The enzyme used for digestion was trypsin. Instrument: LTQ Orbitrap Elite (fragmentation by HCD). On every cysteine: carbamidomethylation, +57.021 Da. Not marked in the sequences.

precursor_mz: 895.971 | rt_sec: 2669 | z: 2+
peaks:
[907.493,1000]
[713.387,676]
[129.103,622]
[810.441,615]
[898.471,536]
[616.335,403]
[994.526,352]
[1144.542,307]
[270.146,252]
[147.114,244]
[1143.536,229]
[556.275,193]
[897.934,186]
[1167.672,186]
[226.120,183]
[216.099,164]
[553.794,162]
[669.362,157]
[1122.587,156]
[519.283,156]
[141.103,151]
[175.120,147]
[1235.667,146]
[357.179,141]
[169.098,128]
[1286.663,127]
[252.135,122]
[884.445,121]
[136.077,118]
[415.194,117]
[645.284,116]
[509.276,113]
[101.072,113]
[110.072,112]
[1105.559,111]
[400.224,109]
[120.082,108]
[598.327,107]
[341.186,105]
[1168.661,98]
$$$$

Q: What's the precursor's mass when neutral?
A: Evaluating 2 × (m/z − 1.00728) gives 1789.927 Da.

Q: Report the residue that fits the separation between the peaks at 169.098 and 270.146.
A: A gap of 101.048 fits threonine (T), residue mass 101.048.

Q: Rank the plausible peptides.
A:
  APTASQLQSPPPPPSSTK, 99%

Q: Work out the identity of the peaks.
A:
ion	m/z
immonium Q	101.072
y1-H2O	129.103
a2	141.103
y1	147.114
b2	169.098
int(SQ)	216.099
b3-H2O	252.135
b3	270.146
b4	341.186
int(PTAS)	357.179
int(ASQL)	400.224
y5	519.283
b6	556.275
y6-H2O	598.327
y6	616.335
b7	669.362
y7	713.387
y8	810.441
b9	884.445
y9	907.493
y10	994.526
y11-NH3	1105.559
y11	1122.587
y12	1235.667
Apparently also in the isolation window: GNKDTEPSDTAYSGAFK, 2+, precursor 894.42. Ions: b4 415.194, y5 509.276, b6 645.284, y11 1143.536